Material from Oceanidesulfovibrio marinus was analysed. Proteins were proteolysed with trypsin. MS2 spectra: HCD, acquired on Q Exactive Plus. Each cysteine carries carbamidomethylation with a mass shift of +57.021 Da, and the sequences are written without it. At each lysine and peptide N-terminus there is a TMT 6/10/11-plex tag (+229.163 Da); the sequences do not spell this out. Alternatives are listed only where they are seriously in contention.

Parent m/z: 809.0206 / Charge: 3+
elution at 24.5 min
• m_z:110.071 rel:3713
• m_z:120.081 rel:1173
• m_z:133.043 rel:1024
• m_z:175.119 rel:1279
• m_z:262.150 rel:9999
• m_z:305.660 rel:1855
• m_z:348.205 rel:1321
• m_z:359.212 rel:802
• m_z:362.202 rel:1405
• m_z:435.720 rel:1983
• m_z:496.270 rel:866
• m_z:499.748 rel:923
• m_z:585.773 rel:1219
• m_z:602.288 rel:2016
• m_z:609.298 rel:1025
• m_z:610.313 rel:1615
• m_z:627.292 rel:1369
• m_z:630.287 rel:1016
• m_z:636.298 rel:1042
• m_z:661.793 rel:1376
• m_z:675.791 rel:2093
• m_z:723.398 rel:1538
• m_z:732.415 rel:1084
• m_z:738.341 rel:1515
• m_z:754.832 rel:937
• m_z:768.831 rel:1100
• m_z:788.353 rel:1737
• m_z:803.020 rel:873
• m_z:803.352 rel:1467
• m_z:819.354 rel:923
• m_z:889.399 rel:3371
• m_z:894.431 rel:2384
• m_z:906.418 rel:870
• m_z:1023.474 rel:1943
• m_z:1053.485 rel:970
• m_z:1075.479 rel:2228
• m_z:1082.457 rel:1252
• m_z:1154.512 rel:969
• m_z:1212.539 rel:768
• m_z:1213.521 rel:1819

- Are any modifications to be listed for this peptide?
  Modifications to report: none.

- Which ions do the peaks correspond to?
  175.119 = y1 +R; 262.150 = y2 +S; 602.288 = y6; 788.353 = y8 +GE; 889.399 = y9 +T; 1075.479 = y10 +W; 1212.539 = y11 +H; 359.212 = b1 +E; 906.418 = b6; 1053.485 = b7 +F; 1213.521 = b8 +C; 675.791 = b9^2 +H; 768.831 = b10^2 +W; 819.354 = b11^2 +T; 1082.457 = b17^2; 803.020 = parent-H2O^3; 803.352 = parent-NH3^3; 110.071 = Imm-H; 120.081 = Imm-F; 133.043 = Imm-C(cam)

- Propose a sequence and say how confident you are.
  1. ETANTCFCHWTGEGPADSR	0.99

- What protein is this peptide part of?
  Hydrogenase (DQK91_21735, A0A6P1ZDL0), residues 138 to 156 (other genes whose proteins hold it: 1).